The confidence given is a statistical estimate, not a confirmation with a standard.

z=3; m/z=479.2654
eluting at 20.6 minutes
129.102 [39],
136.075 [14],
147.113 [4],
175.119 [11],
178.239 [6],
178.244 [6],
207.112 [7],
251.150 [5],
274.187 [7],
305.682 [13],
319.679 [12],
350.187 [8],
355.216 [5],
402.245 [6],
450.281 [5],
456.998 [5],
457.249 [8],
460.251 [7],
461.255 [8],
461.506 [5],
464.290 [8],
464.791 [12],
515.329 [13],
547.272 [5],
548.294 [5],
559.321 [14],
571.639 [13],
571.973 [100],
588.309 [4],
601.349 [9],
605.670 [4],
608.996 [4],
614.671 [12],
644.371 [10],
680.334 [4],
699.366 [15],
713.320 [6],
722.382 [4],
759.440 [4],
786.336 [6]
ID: HIHLHVPEGATPK, 0.50
Neutral mass: 1434.774 Da
Matched peaks: 129.10 y1-H2O, 147.11 y1, 251.15 b2, 319.68 b5^2+, 350.19 y7^2+, 699.37 y7

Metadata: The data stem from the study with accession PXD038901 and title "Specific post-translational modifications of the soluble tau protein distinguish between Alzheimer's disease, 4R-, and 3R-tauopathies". Sample organism: Homo sapiens. Experimental condition: material: post mortem brain cortex. Digested with trypsin. Fragmentation: HCD; instrument: Orbitrap Fusion Lumos.